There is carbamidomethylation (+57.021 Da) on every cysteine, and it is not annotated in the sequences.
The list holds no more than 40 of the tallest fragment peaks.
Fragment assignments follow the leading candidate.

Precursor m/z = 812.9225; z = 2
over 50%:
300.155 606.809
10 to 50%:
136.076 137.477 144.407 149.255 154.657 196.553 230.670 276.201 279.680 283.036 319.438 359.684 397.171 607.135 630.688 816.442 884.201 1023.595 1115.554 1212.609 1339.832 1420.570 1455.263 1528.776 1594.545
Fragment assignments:
816.442 y8
1115.554 y11 +PSD
1212.609 y12 +P
606.809 y12^2
300.155 b3 +IAD
397.171 int(PPSD)
Candidate: IADLPPSDPSLVDGTK
Probability correct: 90%
Modified residues: none
Formula: C71H117N17O26
Mass error: -3.1 ppm
Intensity explained: 44%
Bond coverage: 4 of 15
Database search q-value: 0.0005
Source protein: Kynureninase (KYNU, A0A671YWE1)
Residues: 56-71
Organism: Sparus aurata

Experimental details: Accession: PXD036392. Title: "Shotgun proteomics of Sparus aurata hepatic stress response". Material from Sparus aurata was analysed. Sample details: material: liver; trial: overcrowding; time: 54 days. The proteins underwent trypsin digestion. Analysis was carried out on Q Exactive.